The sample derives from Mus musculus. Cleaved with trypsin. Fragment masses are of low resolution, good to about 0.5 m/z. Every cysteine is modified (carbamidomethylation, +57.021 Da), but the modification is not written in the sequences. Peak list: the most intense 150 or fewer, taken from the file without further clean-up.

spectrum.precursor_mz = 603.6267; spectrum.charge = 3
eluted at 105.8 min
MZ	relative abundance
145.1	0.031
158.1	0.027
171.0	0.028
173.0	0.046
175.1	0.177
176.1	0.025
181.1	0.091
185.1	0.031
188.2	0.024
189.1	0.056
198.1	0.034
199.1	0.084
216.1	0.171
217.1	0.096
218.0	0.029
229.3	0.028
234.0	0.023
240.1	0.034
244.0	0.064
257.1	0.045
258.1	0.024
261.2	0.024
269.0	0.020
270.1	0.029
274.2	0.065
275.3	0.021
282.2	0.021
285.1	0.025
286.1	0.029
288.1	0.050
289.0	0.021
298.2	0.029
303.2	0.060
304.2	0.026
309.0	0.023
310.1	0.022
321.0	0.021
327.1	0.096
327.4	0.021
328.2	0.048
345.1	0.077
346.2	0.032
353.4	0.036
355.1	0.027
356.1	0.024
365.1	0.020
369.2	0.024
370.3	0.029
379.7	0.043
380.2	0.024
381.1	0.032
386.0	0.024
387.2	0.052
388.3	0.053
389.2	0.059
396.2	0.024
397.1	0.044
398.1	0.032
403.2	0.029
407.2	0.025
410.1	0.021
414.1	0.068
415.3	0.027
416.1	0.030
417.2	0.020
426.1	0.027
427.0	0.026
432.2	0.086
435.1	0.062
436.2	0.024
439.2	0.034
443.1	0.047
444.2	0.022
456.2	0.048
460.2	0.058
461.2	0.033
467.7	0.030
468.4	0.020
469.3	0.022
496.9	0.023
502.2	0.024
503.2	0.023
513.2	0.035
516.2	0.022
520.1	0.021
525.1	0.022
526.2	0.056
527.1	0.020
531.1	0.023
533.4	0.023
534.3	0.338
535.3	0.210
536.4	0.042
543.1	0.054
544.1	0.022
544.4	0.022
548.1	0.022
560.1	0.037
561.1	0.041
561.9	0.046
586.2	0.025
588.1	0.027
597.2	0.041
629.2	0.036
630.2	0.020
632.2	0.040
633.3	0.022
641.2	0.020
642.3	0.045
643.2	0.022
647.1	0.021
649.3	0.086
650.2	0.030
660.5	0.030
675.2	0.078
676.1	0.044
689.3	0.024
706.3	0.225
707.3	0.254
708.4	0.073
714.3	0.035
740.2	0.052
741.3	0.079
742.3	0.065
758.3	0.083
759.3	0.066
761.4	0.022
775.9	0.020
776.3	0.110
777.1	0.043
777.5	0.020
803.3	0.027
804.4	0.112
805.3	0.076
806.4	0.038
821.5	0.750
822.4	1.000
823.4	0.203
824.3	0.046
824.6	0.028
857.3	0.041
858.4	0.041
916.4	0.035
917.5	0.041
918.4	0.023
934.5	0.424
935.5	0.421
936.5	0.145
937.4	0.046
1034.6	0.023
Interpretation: SQSEQDTVLN(+0.98)GDFIVR
Conf.: fairly confident
Modifications: deamidation on N10; Calculated monoisotopic mass: 1807.8588 Da; Backbone bonds with an ion: 12 of 15; From protein: Inter alpha-trypsin inhibitor, heavy chain 4 (Itih4, A6X935); Species: Mus musculus
Fragment assignments:
* 175.1 = y1
* 199.1 = b2-17
* 216.1 = b2
* 274.2 = y2
* 303.2 = b3
* 432.2 = b4
* 534.3 = y4
* 649.3 = y5
* 650.2 = y5+i
* 675.2 = b6
* 676.1 = b6+i
* 706.3 = y6
* 758.3 = b7-18
* 776.3 = b7
* 777.1 = b7+i
* 804.4 = y7-17
* 821.5 = y7
* 934.5 = y8